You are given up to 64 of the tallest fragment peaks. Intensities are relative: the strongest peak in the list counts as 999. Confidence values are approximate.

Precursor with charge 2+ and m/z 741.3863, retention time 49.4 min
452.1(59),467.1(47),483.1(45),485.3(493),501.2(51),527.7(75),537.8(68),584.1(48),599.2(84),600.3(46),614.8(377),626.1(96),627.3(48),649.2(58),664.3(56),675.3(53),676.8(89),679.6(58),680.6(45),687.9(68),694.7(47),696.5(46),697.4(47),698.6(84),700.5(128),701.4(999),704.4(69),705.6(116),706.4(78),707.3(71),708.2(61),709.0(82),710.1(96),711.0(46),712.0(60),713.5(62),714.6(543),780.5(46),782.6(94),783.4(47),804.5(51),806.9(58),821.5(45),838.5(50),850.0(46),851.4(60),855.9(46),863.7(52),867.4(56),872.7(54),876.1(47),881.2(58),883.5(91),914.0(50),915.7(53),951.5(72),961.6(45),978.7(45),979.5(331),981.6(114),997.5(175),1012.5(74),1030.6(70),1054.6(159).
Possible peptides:
1. [Gln->pyro-Glu]-QGIAVM[Oxidation]TPTVPGSPK, probability 90%
PTMs: cyclisation to pyroglutamate on the N-terminus and oxidation on M6 | Calculated mass: 1480.7596 Da | Share of listed intensity explained: 25% | Bond coverage: 4 of 14 | Residues the ladder does not order: Q1-V5, P8-V10, P11-K15
Peak identities:
y5: 485.3
y8: 782.6
y9: 883.5
y10: 1030.6
b6: 599.2
b7: 700.5
b10: 997.5
y10-18: 1012.5
y14-18^2: 676.8
b10-18: 979.5
y8 isotope: 783.4

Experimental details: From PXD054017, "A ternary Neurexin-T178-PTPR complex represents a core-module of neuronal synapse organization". Organisms in this study: Mus musculus and Rattus norvegicus. Sample conditions: material: brain membrane fraction; genotype: NRX3 knockout; treatment: affinity purification with anti-NRX3; method: Orbitrap Elite, CID top10. For digestion, trypsin was used. Peptides were fragmented with CID. Fragments were measured at unit resolution, so match them within 0.5 m/z.